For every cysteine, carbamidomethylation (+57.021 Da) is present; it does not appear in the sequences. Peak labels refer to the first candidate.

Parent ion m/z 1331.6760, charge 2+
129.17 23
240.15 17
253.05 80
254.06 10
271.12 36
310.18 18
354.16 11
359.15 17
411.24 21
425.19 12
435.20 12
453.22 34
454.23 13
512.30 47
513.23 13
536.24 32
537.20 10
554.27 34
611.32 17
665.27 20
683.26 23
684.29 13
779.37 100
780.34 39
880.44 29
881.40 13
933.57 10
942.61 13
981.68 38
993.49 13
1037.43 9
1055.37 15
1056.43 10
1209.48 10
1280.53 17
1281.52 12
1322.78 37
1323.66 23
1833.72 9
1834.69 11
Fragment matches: y2 +YK = 310.18, y3 +T = 411.24, y4 +T = 512.30, y5 +V = 611.32, y7 +PA = 779.37, y8 +T = 880.44, y9 +L = 993.49, y11 +SE = 1209.48, y12 +A = 1280.53, y18 2+ = 981.68, b9 = 1055.37, b17 2+ = 942.61, y1-H2O = 129.17, y6-NH3 = 665.27, b6-H2O = 683.26, b9-H2O = 1037.43, b17-H2O 2+ = 933.57, precursor-H2O 2+ = 1322.78, y4 isotope = 513.23, b6-H2O isotope = 684.29, y7 isotope = 780.34, y8 isotope = 881.40, b9 isotope = 1056.43, y12 isotope = 1281.52
Peptide: TFTVTEKPEVIDASELTPAVTTYK with a sodium ion in place of a proton (+21.982 Da); the site is not settled
Chance of being right: 90%
Competing matches: none
Organism: Streptococcus sp.

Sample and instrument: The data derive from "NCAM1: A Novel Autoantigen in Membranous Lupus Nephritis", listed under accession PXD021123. The biological material was derived from Homo sapiens. Experimental condition: material: frozen kidney biopsy tissue; extract: IgG co-immunoprecipitation (protein G beads). Digestion enzyme: trypsin. Fragmentation by HCD; spectra measured on Orbitrap Fusion Lumos. Fragment m/z values are accurate only to about 0.5.